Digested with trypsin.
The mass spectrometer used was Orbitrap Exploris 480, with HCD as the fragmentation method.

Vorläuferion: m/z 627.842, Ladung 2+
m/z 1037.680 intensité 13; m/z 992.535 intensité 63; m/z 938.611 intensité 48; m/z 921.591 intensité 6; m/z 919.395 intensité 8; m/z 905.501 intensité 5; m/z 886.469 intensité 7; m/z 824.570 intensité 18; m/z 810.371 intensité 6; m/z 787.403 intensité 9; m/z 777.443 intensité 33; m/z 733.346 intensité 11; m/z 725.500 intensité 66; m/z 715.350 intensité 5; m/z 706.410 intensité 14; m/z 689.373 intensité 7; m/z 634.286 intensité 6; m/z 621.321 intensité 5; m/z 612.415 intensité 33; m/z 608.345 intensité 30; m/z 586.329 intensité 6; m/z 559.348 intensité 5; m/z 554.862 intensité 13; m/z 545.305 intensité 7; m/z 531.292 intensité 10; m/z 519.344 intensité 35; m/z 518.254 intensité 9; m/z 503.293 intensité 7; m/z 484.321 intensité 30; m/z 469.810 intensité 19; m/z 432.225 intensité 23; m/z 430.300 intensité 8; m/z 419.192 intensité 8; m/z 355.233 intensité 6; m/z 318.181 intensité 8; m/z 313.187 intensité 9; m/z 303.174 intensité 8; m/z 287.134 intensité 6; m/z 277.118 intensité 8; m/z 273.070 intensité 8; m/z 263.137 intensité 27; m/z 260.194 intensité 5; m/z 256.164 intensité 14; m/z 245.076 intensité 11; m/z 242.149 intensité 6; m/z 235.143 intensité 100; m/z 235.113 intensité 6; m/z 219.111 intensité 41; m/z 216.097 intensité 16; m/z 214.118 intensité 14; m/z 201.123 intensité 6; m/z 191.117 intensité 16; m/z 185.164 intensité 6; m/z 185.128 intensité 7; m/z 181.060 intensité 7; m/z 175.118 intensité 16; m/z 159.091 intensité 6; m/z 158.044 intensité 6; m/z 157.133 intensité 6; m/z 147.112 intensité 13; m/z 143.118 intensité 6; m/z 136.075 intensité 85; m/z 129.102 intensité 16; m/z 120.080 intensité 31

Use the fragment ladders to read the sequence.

Neutral mass 1253.669 Da (precursor m/z 627.842, 2+).

y ladder (C-terminus first), start = water + proton (19.018):
y1 147.112: +128.094 = K
y2 260.194: +113.082 = L/I
y4 430.300: +170.106 = a gap that fits A + V, or G + L/I (order open)
y5 559.348: +129.048 = E
y6 706.410: +147.062 = F
y7 777.443: +71.033 = A
y8 905.501: +128.058 = Q
y9 992.535: +87.034 = S
MH+ - last y ion: 262.14 = a gap that fits V + Y (order open)

The steps fix [262.14 Da]SQAFE[170.106 Da]LK, where a mass stands for residues that they leave open. Each L may be isoleucine.

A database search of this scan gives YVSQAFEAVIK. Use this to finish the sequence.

262.14 Da is YV, whose residues add up to 262.132.
170.106 Da is AV, whose residues add up to 170.106.
Peptide mass: 1253.666 Da (calculated).

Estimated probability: 0.99
Assigned peaks:
120.080: immonium F
129.102: y1-H2O
136.075: immonium Y
147.112: y1
235.143: a2
260.194: y2
263.137: b2
287.134: int SQA
419.192: int AFEA
430.300: y4
559.348: y5
689.373: y6-NH3
706.410: y6
777.443: y7
905.501: y8
992.535: y9